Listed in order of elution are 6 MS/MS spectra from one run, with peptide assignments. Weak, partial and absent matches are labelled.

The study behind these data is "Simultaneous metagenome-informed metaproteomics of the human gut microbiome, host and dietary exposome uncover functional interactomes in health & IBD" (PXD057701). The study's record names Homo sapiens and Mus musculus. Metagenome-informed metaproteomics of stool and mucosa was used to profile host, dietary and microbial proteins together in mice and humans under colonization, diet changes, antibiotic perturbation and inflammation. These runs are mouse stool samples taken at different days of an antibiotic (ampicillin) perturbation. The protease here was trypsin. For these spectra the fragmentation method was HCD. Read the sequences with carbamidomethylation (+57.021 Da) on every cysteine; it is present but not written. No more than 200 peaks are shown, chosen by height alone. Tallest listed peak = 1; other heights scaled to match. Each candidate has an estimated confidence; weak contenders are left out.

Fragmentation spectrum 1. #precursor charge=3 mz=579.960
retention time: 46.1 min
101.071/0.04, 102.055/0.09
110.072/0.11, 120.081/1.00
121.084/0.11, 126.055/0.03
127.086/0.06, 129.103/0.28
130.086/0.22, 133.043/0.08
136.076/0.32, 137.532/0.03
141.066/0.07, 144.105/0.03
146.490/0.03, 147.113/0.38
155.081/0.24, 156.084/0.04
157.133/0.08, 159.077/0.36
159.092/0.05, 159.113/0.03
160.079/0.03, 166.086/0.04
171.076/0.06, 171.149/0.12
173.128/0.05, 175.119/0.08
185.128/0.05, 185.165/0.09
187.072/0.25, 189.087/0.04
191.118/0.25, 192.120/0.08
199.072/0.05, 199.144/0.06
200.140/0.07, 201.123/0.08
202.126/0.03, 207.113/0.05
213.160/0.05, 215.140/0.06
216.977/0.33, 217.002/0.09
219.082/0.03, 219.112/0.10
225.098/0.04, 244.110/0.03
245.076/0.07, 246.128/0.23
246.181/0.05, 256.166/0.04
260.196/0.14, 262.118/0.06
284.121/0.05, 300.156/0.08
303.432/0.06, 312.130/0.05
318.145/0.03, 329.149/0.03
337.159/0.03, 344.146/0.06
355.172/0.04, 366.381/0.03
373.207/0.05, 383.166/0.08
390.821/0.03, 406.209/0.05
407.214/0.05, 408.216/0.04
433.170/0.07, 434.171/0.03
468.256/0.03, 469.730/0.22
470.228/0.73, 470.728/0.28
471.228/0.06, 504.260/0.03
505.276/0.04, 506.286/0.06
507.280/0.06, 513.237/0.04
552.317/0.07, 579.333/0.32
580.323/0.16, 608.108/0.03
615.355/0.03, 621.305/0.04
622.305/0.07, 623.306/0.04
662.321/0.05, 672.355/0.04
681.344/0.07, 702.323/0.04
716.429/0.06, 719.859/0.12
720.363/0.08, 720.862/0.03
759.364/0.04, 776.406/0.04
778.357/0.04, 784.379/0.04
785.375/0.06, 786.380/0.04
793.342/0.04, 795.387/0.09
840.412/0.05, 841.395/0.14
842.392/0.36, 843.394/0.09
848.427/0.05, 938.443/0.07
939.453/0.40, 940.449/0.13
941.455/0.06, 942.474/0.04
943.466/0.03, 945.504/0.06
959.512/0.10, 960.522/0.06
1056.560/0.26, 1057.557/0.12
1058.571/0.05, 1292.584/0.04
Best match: DALASSHPLSSPADEIK
Certainty: 99%
Ions assigned: 147.113 (y1); 260.196 (y2); 504.260 (y4); 672.355 (y6); 959.512 (y9); 1056.560 (y10); 719.859 (y14^2+); 776.406 (y15^2+); 187.072 (b2); 300.156 (b3); 129.103 (y1-H2O); 130.086 (y1-NH3); 942.474 (y9-NH3); 159.077 (a2); 256.166 (internal ALA); 312.130 (internal SSH); 383.166 (internal ASSH); 102.055 (immonium E); 110.072 (immonium H); 160.079 (a2 M+1); 720.363 (y14^2+ M+1); 720.862 (y14^2+ M+2); 960.522 (y9 M+1); 1057.557 (y10 M+1)

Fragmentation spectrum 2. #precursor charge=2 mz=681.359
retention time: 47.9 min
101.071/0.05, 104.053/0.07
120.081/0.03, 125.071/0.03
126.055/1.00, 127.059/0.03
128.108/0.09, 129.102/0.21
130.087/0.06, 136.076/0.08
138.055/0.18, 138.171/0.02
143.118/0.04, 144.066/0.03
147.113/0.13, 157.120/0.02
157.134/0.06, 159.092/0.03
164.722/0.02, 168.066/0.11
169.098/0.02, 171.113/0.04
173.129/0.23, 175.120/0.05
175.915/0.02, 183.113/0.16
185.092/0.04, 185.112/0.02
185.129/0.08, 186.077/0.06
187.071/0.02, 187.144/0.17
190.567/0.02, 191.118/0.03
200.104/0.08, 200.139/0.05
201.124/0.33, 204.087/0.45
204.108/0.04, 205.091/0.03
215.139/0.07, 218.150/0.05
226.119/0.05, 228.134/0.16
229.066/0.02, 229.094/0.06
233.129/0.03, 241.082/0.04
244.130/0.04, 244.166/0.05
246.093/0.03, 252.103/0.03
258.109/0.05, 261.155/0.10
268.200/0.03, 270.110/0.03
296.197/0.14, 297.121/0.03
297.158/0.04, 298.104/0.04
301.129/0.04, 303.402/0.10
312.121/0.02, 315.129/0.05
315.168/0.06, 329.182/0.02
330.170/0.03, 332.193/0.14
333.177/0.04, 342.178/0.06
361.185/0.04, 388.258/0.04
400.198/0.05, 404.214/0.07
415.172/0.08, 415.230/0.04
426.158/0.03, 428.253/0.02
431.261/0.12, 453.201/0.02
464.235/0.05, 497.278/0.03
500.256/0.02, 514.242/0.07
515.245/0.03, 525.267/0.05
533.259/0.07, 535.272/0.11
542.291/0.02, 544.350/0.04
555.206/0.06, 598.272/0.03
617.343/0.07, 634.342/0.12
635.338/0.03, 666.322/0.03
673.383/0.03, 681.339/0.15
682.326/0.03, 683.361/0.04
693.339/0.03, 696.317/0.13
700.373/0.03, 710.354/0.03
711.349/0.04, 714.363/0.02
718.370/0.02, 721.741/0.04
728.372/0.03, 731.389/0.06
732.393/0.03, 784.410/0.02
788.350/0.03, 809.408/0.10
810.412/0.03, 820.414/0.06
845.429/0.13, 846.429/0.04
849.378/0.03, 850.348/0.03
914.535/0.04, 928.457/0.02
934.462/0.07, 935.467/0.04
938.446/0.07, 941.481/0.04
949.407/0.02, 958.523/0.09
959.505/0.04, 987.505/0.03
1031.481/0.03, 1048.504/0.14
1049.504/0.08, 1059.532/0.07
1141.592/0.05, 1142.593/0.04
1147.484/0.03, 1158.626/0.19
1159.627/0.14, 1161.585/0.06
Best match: VTINN(+203.08)WVANK
Certainty: 35%
Close rivals: VTIN(+203.08)NWVANK - 20%; VTINNWVAN(+203.08)K - 10%
Ions assigned (top candidate): 147.113 (y1); 261.155 (y2); 332.193 (y3); 431.261 (y4); 617.343 (y5); 934.462 (y6); 1048.504 (y7); 1161.585 (y8); 201.124 (b2); 428.253 (b4); 129.102 (y1-H2O); 130.087 (y1-NH3); 244.130 (y2-NH3); 315.168 (y3-NH3); 1031.481 (y7-NH3); 183.113 (b2-H2O); 296.197 (b3-H2O); 173.129 (a2); 329.182 (internal TIN); 159.092 (immonium W); 935.467 (y6 M+1); 1049.504 (y7 M+1)

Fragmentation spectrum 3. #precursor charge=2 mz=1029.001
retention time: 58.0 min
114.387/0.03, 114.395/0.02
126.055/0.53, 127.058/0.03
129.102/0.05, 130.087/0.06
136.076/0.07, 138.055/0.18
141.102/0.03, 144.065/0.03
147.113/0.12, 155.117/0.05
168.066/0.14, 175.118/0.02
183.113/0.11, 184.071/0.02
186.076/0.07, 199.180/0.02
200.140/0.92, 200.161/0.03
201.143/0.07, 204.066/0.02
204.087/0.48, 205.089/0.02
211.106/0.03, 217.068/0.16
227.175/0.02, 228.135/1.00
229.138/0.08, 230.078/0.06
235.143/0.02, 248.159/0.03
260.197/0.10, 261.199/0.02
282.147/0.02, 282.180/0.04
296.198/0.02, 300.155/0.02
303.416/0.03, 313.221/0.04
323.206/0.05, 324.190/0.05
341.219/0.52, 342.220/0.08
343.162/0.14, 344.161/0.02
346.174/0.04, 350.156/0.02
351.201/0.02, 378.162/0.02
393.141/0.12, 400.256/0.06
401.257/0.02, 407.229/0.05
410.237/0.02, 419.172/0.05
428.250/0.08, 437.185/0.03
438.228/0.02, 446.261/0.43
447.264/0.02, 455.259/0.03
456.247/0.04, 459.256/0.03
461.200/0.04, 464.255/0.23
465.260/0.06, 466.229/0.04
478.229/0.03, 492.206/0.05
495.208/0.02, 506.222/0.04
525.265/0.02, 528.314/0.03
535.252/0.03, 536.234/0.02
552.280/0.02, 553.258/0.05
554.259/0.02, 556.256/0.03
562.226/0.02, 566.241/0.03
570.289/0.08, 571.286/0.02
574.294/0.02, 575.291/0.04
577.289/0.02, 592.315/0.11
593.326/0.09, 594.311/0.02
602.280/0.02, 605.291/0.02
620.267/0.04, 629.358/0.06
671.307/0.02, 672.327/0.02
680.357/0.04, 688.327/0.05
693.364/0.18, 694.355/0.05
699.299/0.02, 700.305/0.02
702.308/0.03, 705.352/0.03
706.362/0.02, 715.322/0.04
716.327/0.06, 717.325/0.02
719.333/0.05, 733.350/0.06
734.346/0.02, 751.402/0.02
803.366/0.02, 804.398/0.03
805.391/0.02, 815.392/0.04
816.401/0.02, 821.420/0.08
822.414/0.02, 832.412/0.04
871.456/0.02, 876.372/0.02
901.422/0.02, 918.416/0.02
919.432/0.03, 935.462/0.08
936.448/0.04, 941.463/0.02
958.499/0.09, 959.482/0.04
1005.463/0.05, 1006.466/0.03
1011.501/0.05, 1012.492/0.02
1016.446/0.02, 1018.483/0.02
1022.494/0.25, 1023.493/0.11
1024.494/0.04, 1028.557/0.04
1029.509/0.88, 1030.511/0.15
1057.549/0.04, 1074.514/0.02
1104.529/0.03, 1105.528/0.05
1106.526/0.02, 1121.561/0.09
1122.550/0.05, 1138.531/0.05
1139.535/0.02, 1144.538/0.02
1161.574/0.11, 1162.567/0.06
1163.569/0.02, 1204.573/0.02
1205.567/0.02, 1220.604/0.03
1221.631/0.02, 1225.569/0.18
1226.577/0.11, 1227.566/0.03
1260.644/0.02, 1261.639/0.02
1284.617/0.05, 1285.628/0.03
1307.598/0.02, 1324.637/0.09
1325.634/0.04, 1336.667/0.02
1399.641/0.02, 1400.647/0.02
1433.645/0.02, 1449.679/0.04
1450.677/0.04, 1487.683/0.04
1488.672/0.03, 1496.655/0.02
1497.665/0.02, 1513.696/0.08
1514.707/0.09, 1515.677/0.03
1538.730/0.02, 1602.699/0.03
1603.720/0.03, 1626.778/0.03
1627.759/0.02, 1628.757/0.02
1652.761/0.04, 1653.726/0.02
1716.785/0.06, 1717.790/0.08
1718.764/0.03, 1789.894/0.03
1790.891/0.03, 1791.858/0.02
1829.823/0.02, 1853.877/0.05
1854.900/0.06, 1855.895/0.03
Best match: NLINDYVS(+203.08)NQTQGM(+15.99)IK
Certainty: 65%
Close rivals: NLINDYVSN(+203.08)QTQGM(+15.99)IK - 20%
Ions assigned (top candidate): 147.113 (y1); 260.197 (y2); 407.229 (y3); 464.255 (y4); 592.315 (y5); 693.364 (y6); 821.420 (y7); 935.462 (y8); 1225.569 (y9); 1324.637 (y10); 1487.683 (y11); 1716.785 (y13); 228.135 (b2); 341.219 (b3); 455.259 (b4); 570.289 (b5); 733.350 (b6); 832.412 (b7); 1122.550 (b8); 129.102 (y1-H2O); 130.087 (y1-NH3); 400.256 (y4-CH4SO); 528.314 (y5-CH4SO); 575.291 (y5-NH3); 629.358 (y6-CH4SO); 804.398 (y7-NH3); 1161.574 (y9-CH4SO); 1260.644 (y10-CH4SO); 1307.598 (y10-NH3); 1538.730 (y12-CH4SO); 211.106 (b2-NH3); 323.206 (b3-H2O); 324.190 (b3-NH3); 438.228 (b4-NH3); 552.280 (b5-H2O); 553.258 (b5-NH3); 716.327 (b6-NH3); 815.392 (b7-NH3); 1104.529 (b8-H2O); 1105.528 (b8-NH3); 200.140 (a2); 313.221 (a3); 199.180 (internal LI-CO); 227.175 (internal LI); 230.078 (internal ND); 343.162 (internal IND); 393.141 (internal NDY); 456.247 (internal LIND); 492.206 (internal NDYV); 506.222 (internal INDY); 136.076 (immonium Y); 201.143 (a2 M+1); 229.138 (b2 M+1); 261.199 (y2 M+1); 342.220 (b3 M+1); 401.257 (y4-CH4SO M+1); 465.260 (y4 M+1); 554.259 (b5-NH3 M+1); 717.325 (b6-NH3 M+1); 734.346 (b6 M+1); 816.401 (b7-NH3 M+1); 1106.526 (b8-NH3 M+1); 1162.567 (y9-CH4SO M+1); 1163.569 (y9-CH4SO M+2); 1226.577 (y9 M+1); 1261.639 (y10-CH4SO M+1); 1325.634 (y10 M+1); 1717.790 (y13 M+1)

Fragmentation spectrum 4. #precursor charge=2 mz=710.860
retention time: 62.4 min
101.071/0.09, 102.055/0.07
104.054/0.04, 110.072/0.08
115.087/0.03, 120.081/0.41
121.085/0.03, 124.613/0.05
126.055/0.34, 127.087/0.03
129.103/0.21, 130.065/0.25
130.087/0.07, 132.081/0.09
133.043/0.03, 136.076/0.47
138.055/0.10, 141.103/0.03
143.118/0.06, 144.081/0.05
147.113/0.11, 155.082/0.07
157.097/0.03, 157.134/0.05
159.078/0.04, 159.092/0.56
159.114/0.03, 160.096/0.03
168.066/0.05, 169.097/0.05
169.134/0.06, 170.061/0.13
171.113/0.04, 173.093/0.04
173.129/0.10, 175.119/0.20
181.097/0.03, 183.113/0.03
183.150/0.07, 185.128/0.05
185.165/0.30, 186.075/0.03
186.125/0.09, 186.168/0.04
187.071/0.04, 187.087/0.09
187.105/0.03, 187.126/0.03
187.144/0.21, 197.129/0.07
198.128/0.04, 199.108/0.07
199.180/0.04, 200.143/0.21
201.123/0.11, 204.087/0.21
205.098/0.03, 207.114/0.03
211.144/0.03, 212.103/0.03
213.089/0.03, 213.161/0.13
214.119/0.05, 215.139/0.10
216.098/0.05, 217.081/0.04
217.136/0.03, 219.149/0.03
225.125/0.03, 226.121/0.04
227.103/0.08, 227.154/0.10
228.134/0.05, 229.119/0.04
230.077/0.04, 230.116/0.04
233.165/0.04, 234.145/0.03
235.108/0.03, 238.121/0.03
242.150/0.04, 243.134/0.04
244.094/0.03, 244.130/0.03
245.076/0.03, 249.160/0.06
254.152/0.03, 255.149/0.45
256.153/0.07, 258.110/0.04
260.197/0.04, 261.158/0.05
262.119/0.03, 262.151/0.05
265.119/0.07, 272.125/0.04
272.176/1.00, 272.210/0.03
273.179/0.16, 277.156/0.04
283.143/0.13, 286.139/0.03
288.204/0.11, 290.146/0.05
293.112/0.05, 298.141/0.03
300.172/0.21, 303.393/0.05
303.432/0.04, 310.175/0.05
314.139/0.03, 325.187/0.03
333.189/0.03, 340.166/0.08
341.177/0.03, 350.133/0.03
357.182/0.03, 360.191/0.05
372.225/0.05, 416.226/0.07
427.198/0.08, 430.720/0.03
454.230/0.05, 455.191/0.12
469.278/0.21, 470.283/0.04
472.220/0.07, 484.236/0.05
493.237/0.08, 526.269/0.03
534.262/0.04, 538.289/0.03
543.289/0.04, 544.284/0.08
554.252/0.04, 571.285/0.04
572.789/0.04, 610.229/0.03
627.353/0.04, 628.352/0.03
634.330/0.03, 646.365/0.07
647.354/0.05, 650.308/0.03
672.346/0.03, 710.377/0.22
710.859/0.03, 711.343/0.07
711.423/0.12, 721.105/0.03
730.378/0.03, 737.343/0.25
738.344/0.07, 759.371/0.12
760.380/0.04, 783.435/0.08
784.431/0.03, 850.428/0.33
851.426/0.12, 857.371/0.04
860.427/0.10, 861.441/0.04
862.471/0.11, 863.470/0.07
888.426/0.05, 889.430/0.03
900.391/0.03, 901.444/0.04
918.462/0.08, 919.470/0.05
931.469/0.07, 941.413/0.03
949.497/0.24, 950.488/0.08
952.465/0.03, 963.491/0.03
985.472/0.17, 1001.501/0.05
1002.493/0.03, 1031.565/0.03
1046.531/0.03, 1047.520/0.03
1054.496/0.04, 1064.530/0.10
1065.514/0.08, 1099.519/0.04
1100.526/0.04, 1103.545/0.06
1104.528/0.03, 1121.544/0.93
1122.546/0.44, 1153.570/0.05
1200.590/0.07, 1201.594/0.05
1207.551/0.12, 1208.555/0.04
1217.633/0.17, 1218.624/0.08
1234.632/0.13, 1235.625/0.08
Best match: WLGDVLSN(+203.08)ASR
Certainty: 70%
Close rivals: WLGDVLS(+203.08)NASR - 15%
Ions assigned (top candidate): 175.119 (y1); 262.151 (y2); 333.189 (y3); 650.308 (y4); 737.343 (y5); 850.428 (y6); 949.497 (y7); 1064.530 (y8); 1121.544 (y9); 1234.632 (y10); 300.172 (b2); 472.220 (b4); 571.285 (b5); 1103.545 (y9-H2O); 1104.528 (y9-NH3); 272.176 (a2); 710.859 (precursor^2+); 272.125 (internal GDV); 286.139 (internal LGD); 159.092 (immonium W); 160.096 (immonium W M+1); 273.179 (a2 M+1); 738.344 (y5 M+1); 851.426 (y6 M+1); 1122.546 (y9 M+1); 1235.625 (y10 M+1)

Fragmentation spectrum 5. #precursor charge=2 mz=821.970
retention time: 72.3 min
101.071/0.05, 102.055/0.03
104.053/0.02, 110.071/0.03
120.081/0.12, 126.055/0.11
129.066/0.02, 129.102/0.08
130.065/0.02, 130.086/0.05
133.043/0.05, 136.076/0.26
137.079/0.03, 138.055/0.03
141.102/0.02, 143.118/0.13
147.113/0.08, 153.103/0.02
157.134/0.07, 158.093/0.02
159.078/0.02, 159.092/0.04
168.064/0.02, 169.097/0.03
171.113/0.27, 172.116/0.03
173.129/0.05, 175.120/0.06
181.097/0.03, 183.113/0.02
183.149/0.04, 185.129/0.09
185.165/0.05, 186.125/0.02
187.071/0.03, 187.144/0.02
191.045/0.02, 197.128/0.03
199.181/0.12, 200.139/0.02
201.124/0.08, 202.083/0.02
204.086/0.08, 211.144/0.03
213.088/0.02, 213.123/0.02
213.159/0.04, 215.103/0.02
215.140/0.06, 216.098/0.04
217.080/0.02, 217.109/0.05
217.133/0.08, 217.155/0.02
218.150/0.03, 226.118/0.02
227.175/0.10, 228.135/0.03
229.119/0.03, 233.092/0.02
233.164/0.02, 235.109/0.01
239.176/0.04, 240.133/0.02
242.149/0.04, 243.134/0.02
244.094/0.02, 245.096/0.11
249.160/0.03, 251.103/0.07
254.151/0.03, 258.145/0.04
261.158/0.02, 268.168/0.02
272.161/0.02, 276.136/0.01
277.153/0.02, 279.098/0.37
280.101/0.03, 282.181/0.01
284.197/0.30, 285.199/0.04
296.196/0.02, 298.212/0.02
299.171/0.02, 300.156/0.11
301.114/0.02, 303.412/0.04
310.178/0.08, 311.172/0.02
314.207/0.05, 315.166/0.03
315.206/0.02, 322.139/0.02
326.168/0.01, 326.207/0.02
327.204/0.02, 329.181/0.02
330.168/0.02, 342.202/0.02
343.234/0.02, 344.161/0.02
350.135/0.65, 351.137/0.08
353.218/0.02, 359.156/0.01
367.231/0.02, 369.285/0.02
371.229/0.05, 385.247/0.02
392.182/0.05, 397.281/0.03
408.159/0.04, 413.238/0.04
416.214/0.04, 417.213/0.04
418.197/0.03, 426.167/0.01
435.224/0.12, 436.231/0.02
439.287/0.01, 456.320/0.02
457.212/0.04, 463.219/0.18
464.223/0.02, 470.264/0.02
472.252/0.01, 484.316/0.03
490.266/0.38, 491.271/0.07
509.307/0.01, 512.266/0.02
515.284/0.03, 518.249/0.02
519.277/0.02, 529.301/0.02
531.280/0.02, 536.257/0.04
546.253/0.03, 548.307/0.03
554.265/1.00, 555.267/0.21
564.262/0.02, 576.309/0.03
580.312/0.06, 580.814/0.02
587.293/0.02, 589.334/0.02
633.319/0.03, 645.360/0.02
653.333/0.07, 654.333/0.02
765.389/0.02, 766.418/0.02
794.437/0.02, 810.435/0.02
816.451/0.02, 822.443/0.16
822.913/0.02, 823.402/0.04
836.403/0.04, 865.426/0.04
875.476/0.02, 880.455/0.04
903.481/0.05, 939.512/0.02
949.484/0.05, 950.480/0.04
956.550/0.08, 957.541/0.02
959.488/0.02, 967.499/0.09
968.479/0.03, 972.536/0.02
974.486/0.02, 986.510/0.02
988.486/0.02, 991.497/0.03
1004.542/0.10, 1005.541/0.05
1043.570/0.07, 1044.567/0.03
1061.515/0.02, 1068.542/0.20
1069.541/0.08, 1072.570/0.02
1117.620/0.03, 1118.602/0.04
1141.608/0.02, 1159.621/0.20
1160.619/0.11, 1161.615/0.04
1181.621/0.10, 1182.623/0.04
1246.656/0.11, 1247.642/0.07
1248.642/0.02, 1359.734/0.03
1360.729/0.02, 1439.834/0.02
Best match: AVLLSPILN(+203.08)ATEAK
Certainty: 70%
Close rivals: AVLLSPILNAT(+203.08)EAK - 15%
Ions assigned (top candidate): 147.113 (y1); 218.150 (y2); 519.277 (y5); 836.403 (y6); 949.484 (y7); 1159.621 (y9); 580.312 (y9^2+); 1246.656 (y10); 1359.734 (y11); 171.113 (b2); 284.197 (b3); 397.281 (b4); 484.316 (b5); 129.102 (y1-H2O); 130.086 (y1-NH3); 200.139 (y2-H2O); 201.124 (y2-NH3); 329.181 (y3-H2O); 330.168 (y3-NH3); 1141.608 (y9-H2O); 153.103 (b2-H2O); 143.118 (a2); 369.285 (a4); 456.320 (a5); 102.055 (immonium E); 172.116 (b2 M+1); 285.199 (b3 M+1); 580.814 (y9^2+ M+1); 950.480 (y7 M+1); 1160.619 (y9 M+1); 1161.615 (y9 M+2); 1360.729 (y11 M+1)

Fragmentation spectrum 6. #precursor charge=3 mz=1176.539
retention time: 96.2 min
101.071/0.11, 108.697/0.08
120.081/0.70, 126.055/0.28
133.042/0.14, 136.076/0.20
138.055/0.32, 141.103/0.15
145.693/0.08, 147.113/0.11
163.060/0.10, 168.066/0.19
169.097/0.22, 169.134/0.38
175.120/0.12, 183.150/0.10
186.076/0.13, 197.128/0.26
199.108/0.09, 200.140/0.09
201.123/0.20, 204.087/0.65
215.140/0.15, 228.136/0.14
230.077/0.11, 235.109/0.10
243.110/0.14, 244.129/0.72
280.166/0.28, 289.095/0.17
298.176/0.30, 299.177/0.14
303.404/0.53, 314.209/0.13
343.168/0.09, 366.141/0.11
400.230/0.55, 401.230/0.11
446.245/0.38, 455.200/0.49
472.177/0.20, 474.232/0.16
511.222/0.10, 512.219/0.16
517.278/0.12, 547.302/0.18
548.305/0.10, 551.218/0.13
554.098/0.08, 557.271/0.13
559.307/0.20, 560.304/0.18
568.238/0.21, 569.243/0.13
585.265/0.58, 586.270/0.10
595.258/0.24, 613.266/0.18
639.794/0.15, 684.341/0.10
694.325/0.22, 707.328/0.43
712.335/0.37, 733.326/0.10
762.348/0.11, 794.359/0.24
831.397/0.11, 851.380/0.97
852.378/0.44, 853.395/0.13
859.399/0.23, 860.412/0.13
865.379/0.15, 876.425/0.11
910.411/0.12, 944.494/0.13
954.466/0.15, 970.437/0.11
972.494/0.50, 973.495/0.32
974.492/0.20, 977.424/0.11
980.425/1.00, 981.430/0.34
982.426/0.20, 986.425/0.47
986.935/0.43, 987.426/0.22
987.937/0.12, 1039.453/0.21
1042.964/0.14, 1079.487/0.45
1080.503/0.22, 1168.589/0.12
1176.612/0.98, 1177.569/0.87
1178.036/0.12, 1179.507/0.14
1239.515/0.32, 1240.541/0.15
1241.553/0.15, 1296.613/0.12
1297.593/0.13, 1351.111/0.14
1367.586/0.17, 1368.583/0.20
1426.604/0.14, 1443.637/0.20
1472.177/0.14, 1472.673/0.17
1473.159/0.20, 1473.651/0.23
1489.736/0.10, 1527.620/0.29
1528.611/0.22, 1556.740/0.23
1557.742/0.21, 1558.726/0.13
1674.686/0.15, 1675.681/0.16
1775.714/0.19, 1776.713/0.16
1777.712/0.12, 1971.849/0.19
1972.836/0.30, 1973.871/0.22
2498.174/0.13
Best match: INDGGQPPMEGTVFLPVTFCQCVEGSCFRPAG
Certainty: 99%
Ions assigned: 244.129 (y3); 400.230 (y4); 547.302 (y5); 707.328 (y6); 794.359 (y7); 851.380 (y8); 980.425 (y9); 1079.487 (y10); 1239.515 (y11); 1367.586 (y12); 1527.620 (y13); 1674.686 (y14); 1775.714 (y15); 1971.849 (y17); 986.425 (y17^2+); 1042.964 (y18^2+); 1472.177 (y26^2+); 228.136 (b2); 585.265 (b6); 910.411 (b9); 1039.453 (b10); 1296.613 (b13); 1443.637 (b14); 1556.740 (b15); 977.424 (y17-H2O^2+); 568.238 (b6-NH3); 762.348 (b8-NH3); 1179.507 (b12-H2O); 1426.604 (b14-NH3); 200.140 (a2); 557.271 (a6); 141.103 (internal PA-CO); 169.097 (internal PA); 169.134 (internal PV-CO); 197.128 (internal PV); 201.123 (internal TV); 230.077 (internal ND); 243.110 (internal GGQ); 280.166 (internal PVT-H2O); 289.095 (internal CQ); 298.176 (internal PVT); 401.230 (internal FRP); 512.219 (internal PPMEG); 613.266 (internal PPMEGT); 101.071 (immonium Q); 120.081 (immonium F); 133.042 (immonium C(cam)); 299.177 (internal PVT M+1); 548.305 (y5 M+1); 569.243 (b6-NH3 M+1); 586.270 (b6 M+1); 852.378 (y8 M+1); 981.430 (y9 M+1); 982.426 (y9 M+2); 986.935 (y17^2+ M+1); 1368.583 (y12 M+1); 1472.673 (y26^2+ M+1); 1528.611 (y13 M+1); 1557.742 (b15 M+1); 1675.681 (y14 M+1); 1776.713 (y15 M+1); 1777.712 (y15 M+2); 1972.836 (y17 M+1)